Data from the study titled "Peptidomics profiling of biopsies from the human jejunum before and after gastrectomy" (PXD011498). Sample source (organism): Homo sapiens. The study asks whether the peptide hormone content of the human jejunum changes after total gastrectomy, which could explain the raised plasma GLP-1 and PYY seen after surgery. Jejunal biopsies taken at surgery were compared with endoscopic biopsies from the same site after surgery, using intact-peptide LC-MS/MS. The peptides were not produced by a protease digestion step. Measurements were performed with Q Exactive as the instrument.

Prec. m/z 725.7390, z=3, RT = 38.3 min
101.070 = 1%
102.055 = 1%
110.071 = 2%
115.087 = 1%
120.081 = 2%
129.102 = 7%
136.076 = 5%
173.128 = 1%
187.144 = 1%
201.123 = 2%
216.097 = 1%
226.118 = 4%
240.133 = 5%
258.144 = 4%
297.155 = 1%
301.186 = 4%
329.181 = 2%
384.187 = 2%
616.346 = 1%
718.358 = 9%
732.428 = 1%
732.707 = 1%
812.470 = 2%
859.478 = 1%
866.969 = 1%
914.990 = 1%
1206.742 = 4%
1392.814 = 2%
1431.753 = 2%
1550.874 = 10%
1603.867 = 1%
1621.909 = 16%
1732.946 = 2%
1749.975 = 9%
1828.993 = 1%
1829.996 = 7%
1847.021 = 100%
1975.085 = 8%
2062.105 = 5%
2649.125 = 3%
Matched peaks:
- 1206.74: y11
- 1392.81: y13
- 732.43: y14 2+
- 1550.87: y15
- 1621.91: y16
- 1749.98: y17
- 1847.02: y18
- 1975.09: y20
- 2062.11: y21
- 201.12: b2
- 258.14: b3
- 329.18: b4
- 1732.95: y17-NH3
- 866.97: y17-NH3 2+
- 1828.99: y18-H2O
- 1830.00: y18-NH3
- 240.13: b3-H2O
- 173.13: a2
- 301.19: a4
- 216.10: int(SGA)
- 226.12: int(PQ)
- 297.16: int(APQ)
- 384.19: int(PQAS)
- 101.07: Q immonium
- 110.07: H immonium
Proposed peptide: LSGAPQASAADVVVVHGRRTAI (prob. 0.90)
Modifications: none
Calculated mass: 2174.1920 Da
Share of listed intensity explained: 84%
Backbone bonds with an ion: 10 of 21
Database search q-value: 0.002
Protein's organism: Homo sapiens
Stretches of unproven order: A10-D11, V12-I22